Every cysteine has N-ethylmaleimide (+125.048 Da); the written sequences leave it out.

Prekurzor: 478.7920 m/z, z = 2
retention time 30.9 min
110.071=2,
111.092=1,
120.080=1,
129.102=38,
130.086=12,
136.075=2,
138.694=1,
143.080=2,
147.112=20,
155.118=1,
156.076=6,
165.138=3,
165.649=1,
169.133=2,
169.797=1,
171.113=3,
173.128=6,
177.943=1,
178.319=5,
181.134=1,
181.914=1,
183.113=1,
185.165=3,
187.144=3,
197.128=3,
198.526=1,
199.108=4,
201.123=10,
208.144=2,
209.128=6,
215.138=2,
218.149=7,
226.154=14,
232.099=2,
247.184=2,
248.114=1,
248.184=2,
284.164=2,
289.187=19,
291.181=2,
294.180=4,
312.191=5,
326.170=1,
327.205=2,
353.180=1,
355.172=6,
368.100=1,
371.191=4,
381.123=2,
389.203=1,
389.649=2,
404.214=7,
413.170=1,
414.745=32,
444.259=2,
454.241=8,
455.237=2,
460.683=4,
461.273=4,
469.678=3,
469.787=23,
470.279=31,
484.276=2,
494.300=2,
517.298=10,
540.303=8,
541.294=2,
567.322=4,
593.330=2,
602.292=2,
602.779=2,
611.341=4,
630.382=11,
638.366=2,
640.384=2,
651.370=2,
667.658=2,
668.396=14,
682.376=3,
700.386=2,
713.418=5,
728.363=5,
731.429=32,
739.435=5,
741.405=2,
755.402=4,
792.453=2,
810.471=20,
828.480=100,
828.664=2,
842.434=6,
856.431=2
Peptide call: KPTLLDAAK, probability 0.99
Mods: none
Elemental formula: C43H77N11O13
Theoretical neutral mass: 955.5702 Da
Explained intensity: 77%
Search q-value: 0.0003
Order taken from the database: none
Peak assignments: {"y1+": 147.112, "y2+": 218.149, "y3+": 289.187, "y4+": 404.214, "y5+": 517.298, "y6+": 630.382, "y7+": 731.429, "y8+": 828.480, "y8++": 414.745, "b2+": 226.154, "b3+": 327.205, "b6+": 668.396, "b7+": 739.435, "b8+": 810.471, "y1-H2O+": 129.102, "y1-NH3+": 130.086, "y2-NH3+": 201.123, "y7-H2O+": 713.418, "b2-H2O+": 208.144, "b2-NH3+": 209.128, "b6-NH3+": 651.370, "precursor-H2O++": 469.787, "precursor-NH3++": 470.279, "internal AA": 143.080, "internal PT-CO": 171.113, "internal TL-CO": 187.144, "internal TL-H2O": 197.128, "internal PT": 199.108, "internal TL": 215.138, "internal PTL-H2O": 294.180, "internal PTL": 312.191, "internal LDAA": 371.191, "internal PTLLD": 540.303, "internal PTLLDA": 611.341}

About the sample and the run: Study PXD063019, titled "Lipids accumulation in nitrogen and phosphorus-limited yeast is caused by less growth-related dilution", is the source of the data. The study covers Yarrowia lipolytica and Rhodotorula toruloides. Sample details: strain: IFO0880; material: cells; method: label-free data-dependent acquisition, Orbitrap Fusion Lumos. Enzymatic digestion was performed using trypsin. MS2 fragmentation method: HCD.